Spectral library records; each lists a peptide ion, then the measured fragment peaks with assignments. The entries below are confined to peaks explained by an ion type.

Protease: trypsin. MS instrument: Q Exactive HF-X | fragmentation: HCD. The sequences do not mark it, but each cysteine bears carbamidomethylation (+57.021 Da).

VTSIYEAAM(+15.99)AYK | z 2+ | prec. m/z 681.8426
102.06 13 immonium E
104.05 24 immonium M
129.10 68 y1-H2O
130.09 38 y1-NH3
136.08 78 immonium Y
147.12 73 y1
173.13 100 a2
183.12 29 b2-H2O
201.13 78 b2
270.15 70 b3-H2O
272.13 10 internal EAA
310.18 12 y2
381.22 11 y3
383.23 15 b4-H2O
528.26 14 y4
599.30 18 y5
606.33 16 y6-CH4SO
670.33 32 y6
672.83 41 precursor-H2O^2+
735.38 19 y7-CH4SO
799.37 43 y7
898.44 53 y8-CH4SO
962.44 76 y8
1075.52 14 y9
1098.56 25 y10-CH4SO
1162.57 28 y10
1263.61 11 y11
Match confidence: 99%

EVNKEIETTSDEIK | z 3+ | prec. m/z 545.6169
102.06 14 a1
129.10 8 y1-H2O
130.09 4 y1-NH3
147.12 10 y1
201.13 43 a2
211.11 2 b2-H2O
229.12 100 b2
260.20 4 y2
332.11 2 internal SDE
342.22 3 internal VNK
504.28 2 y4
518.27 2 y9^2+
582.30 6 b5-H2O
591.31 6 y5
692.36 5 y6
695.38 5 b6-H2O
793.41 7 y7
922.45 3 y8
Match confidence: 99%

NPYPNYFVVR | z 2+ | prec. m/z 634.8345
120.08 22 immonium F
136.08 34 immonium Y
158.09 5 y1-NH3
175.12 9 y1
184.11 8 a2
195.08 8 b2-NH3
212.11 15 b2
219.15 12 internal FV-CO
233.13 12 internal PY-CO
247.15 13 internal FV
257.16 16 y2-NH3
261.13 5 internal PY
274.19 3 y2
346.22 3 internal FVV
357.16 6 b3-H2O
358.14 22 b3-NH3
373.26 3 y3
375.17 25 b3
447.75 19 y7^2+
520.33 6 y4
522.24 2 internal PNYF
529.28 5 y8^2+
621.31 2 internal PNYFV
625.83 2 precursor-H2O^2+
683.40 7 y5
797.44 9 y6
877.47 4 y7-NH3
894.50 100 y7
1057.56 11 y8
Match confidence: 99%

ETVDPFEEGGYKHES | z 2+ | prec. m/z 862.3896
110.07 5 immonium H
120.08 3 immonium F
136.08 6 immonium Y
203.10 12 a2
213.09 31 b2-H2O
215.11 15 internal VD
217.08 9 y2-H2O
217.14 12 internal PF-CO
231.10 28 b2
239.12 5 internal HE-CO
245.13 9 internal PF
267.11 5 internal HE
312.16 29 b3-H2O
316.15 4 internal TVD
360.16 3 internal DPF
372.16 23 y3
374.18 12 internal PFE
427.19 22 b4-H2O
445.20 17 b4
489.20 4 internal DPFE
500.26 9 y4
503.22 8 internal PFEE
524.24 4 b5-H2O
591.76 3 y10^2+
631.29 10 y11-H2O^2+
640.29 100 y11^2+
663.31 3 y5
671.31 3 b6-H2O
688.80 3 y12-H2O^2+
697.81 24 y12^2+
720.35 6 y6
736.34 6 b13-H2O^2+
747.34 9 y13^2+
777.36 21 y7
797.87 5 y14^2+
800.35 3 b7-H2O
800.86 3 b14-H2O^2+
801.36 5 b14-NH3^2+
809.86 5 b14^2+
818.36 4 b7
853.39 32 precursor-H2O^2+
888.40 5 y8-H2O
906.41 19 y8
1017.44 4 y9-H2O
1035.45 17 y9
1182.53 10 y10
1261.56 5 y11-H2O
1279.58 70 y11
1394.60 14 y12
1489.68 3 b13
1493.67 5 y13
Match confidence: 99%